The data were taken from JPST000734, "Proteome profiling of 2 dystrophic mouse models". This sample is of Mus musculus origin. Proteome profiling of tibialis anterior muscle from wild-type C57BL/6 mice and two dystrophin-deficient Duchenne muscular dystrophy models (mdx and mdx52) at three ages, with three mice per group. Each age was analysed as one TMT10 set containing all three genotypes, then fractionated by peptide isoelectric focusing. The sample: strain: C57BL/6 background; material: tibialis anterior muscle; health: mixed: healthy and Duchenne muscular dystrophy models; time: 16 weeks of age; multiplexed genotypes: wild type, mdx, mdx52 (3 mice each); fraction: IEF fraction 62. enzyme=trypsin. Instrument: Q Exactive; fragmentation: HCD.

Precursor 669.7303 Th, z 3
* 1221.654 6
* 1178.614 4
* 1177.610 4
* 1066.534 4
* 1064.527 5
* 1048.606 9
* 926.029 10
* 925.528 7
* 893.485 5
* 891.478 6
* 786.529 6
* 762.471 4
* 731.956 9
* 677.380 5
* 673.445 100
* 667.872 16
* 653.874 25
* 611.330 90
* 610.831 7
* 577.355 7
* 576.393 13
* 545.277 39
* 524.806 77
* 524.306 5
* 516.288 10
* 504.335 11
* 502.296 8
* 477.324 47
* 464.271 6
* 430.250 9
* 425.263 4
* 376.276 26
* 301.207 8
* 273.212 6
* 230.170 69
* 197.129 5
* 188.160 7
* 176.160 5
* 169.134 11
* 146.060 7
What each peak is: 376.276 = y1+ | 477.324 = y2+ | 576.393 = y3+ | 673.445 = y4+ | 786.529 = y5+ | 731.956 = y8++ | 301.207 = b1+ | 430.250 = b2+ | 545.277 = b3+ | 516.288 = b5++ | 1221.654 = b6+ | 611.330 = b6++ | 667.872 = b7++ | 273.212 = a1+ | 169.134 = int. PV-CO | 197.129 = int. PV | 677.380 = int. K(+229.16)EW(+3.99) | 230.170 = tag ion
ID: (+229.16)-AEDK(+229.16)EW(+3.99)IPVTK(+229.16) (0.90)
Mods: a TMT 6/10/11-plex tag on the N-terminus, a TMT 6/10/11-plex tag on K4, oxidation to kynurenine on W6 and a TMT 6/10/11-plex tag on K11; Molecular formula: C83[13C]12H154N17[15N]3O26; Monoisotopic mass: 2006.1657 Da; Precursor mass error: +1.7 ppm; Share of listed intensity explained: 68%; Bonds covered: 9 of 10; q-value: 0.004; From protein: Small ribosomal subunit protein uS5 (Rps2, P25444); Taxon: Mus musculus; Residues whose order the peaks leave open: K4-E5